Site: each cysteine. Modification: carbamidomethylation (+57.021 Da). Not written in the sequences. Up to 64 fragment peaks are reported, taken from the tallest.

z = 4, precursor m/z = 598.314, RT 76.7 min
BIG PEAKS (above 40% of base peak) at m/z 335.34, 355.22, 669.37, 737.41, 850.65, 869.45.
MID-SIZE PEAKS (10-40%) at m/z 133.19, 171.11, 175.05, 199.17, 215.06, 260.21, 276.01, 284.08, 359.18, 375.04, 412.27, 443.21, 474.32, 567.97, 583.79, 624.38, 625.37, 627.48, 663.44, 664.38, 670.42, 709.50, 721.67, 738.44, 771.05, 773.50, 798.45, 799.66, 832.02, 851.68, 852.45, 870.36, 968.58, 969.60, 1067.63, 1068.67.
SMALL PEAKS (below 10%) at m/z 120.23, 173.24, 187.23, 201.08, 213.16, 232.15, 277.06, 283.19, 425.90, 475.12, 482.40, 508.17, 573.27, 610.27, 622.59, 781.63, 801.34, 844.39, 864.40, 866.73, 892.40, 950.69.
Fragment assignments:
175.05	y(1) +R
443.21	y(3) +MH
669.37	y(5) +PE
335.34	y(5)²⁺
798.45	y(6) +E
869.45	y(7) +A
968.58	y(8) +V
1067.63	y(9) +V
721.67	y(12)²⁺ +DCV
771.05	y(13)²⁺ +V
215.06	b(2) +DV
624.38	b(6)
737.41	b(7) +I
850.65	b(8) +L
425.90	b(8)²⁺
950.69	y(8)-H2O
187.23	a(2)
709.50	a(7)
625.37	b(6) 13C
670.42	y(5) 13C
738.44	b(7) 13C
851.68	b(8) 13C
870.36	y(7) 13C
1068.67	y(9) 13C
Best candidate: DVRVPGILVDCVVVAEPEMHR
ID confidence: 99%
Modifications: only the fixed ones | Calculated mass: 2389.2246 Da | Backbone bonds with an ion: 12 of 20 | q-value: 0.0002 | Observed mass: 2389.227 Da | Residues whose order the peaks leave open: D1-V2, R3-G6, D10-V12, P17-E18, M19-H20

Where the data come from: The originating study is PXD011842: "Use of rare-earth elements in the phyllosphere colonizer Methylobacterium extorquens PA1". The sample material stems from Methylorubrum extorquens PA1. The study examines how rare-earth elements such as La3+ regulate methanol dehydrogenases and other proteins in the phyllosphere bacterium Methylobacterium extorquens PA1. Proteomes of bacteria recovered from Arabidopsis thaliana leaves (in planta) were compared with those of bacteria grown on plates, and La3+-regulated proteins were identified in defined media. Recorded for this sample: strain: PA1; material: bacterial cells. Protease: trypsin. Note that the data were acquired on Orbitrap Fusion with HCD fragmentation. Fragments were measured at unit resolution, so match them within 0.5 m/z.